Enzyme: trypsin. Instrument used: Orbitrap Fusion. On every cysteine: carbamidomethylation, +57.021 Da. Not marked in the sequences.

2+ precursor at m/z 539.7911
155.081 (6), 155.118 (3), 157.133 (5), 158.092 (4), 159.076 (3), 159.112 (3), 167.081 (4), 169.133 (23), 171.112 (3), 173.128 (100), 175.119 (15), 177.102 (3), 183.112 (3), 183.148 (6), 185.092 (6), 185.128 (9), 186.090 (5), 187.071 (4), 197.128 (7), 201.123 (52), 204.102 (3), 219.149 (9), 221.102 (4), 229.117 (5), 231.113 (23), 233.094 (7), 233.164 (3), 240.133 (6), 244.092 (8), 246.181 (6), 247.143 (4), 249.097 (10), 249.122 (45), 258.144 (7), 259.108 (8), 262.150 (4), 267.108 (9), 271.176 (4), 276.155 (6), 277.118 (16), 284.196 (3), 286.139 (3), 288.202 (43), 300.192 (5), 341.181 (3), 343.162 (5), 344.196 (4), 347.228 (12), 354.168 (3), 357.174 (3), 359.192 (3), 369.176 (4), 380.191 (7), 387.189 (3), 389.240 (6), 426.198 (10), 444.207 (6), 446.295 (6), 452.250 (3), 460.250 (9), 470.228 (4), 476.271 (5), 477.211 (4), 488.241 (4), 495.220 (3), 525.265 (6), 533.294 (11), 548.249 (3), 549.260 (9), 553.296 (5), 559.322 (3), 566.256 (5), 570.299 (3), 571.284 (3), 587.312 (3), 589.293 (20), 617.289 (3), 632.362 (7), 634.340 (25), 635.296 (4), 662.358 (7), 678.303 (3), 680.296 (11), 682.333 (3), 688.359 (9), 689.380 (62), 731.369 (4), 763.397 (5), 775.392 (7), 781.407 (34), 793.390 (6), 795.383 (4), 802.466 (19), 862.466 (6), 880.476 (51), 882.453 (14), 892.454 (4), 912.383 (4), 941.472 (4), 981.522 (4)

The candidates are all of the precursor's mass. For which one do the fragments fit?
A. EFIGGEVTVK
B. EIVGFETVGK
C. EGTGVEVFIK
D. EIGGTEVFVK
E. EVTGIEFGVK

Best fit: A

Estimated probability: 99%
Peaks accounted for:
- 246.181: y2
- 249.122: a2
- 259.108: b2-H2O
- 277.118: b2
- 347.228: y3
- 446.295: y4
- 632.362: y6
- 689.380: y7
- 802.466: y8
Probably co-isolated: EHIDANYSVEGDLR/3 at m/z 539.92, with y1 175.119, b2 267.108, y2 288.202, b3 380.191, y4 460.250, b4 495.220, b5 566.256, y5 589.293, b6 680.296, y6 688.359, y7 775.392